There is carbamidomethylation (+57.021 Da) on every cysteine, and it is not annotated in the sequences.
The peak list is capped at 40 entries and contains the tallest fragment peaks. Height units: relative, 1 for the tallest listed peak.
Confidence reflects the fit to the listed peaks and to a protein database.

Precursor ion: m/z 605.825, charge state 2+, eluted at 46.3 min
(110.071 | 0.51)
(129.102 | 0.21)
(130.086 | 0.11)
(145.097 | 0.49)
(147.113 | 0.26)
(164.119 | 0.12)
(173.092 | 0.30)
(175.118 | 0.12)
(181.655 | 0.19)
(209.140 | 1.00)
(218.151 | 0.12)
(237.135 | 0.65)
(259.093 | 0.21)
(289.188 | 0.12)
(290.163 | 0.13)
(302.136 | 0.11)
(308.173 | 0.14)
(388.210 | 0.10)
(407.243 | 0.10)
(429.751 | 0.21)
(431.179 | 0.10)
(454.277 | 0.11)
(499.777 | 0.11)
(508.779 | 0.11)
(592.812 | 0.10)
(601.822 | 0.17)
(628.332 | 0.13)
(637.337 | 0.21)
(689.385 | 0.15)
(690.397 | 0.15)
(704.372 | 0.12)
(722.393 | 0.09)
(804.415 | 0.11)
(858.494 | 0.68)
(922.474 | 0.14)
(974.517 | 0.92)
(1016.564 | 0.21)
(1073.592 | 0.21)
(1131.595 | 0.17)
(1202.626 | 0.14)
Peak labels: 147.113: y1, 218.151: y2, 289.188: y3, 689.385: y7, 804.415: y8, 974.517: y10, 1073.592: y11, 237.135: b2, 308.173: b3, 407.243: b4, 722.393: b7, 922.474: b9, 129.102: y1-18, 130.086: y1-17, 290.163: b3-18, 704.372: b7-18, 388.210: b8-18^2, 209.140: a2, 110.071: H immonium
Ranking:
1. HVAVDLSAEAAK (confidence 0.99)
Modifications: none; Elemental formula: C52H87N15O18; Calculated monoisotopic mass: 1209.6354 Da; Bonds covered: 9 of 11; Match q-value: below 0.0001; Taxon: Mycobacterium tuberculosis; Order not shown by the fragments: L6-S7, A8-E9
Apparently also in the isolation window: TAEEIAADGTPAHVVAHK, charge 3, m/z 606.31; its peaks: 173.092: b2, 302.136: b3, 431.179: b4, 454.277: y4, 858.494: y8, 1016.564: y10, 1131.595: y11, 1202.626: y12

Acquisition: Taxonomy: Mycobacterium tuberculosis H37Rv. Peptides were generated by digestion with trypsin. Measurements were performed with Orbitrap Eclipse as the instrument.